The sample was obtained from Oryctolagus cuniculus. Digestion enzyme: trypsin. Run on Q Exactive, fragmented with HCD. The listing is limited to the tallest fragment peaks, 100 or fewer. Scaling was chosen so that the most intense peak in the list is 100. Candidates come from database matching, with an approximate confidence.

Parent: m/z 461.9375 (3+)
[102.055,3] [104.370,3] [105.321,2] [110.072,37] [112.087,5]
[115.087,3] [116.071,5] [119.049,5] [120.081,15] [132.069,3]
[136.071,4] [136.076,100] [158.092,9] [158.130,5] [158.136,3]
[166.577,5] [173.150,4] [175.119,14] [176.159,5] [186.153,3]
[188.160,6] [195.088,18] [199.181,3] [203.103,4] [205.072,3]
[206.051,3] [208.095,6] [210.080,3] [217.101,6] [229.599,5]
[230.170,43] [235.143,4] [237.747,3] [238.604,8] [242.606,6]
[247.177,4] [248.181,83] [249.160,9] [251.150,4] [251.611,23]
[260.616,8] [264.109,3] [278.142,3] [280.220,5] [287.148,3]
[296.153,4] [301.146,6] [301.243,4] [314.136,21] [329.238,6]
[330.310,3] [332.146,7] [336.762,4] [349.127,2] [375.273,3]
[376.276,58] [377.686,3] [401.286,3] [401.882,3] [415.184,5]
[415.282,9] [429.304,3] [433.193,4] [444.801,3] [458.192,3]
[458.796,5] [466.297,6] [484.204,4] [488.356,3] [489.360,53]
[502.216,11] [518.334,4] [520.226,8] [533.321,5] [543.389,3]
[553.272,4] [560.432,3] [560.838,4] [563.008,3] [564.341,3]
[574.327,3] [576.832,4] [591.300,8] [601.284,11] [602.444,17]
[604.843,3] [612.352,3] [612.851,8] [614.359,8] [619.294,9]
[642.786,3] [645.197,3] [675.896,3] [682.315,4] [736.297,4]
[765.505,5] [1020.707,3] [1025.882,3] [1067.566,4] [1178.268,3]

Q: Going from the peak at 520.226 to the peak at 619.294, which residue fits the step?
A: The separation is 99.068, consistent with valine (V) at residue mass 99.068.

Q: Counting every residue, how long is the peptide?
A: 10 residues long.

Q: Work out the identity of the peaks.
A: y1 +K(tmt) 376.276, y2 +I 489.360, y3 +L 602.444, y4 +Y 765.505, b2 +HG 195.088, b3 +H 332.146, b3(2+) 166.577, b4 +T 433.193, b4(2+) 217.101, b5 +S 520.226, b5(2+) 260.616, b6 +V 619.294, b3-H2O 314.136, b4-H2O 415.184, b4-H2O(2+) 208.095, b5-H2O 502.216, b5-H2O(2+) 251.611, b6-H2O 601.284, b6-H2O(2+) 301.146, a6 591.300, imm. H 110.072, imm. Y 136.076, tag ion 230.170

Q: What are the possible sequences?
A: HGHTSVYLIK(tmt)
Estimated confidence: 99%

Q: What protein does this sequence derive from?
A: Hemopexin (HPX, P20058), residues 105 to 114; it is shared, with other genes numbering 1.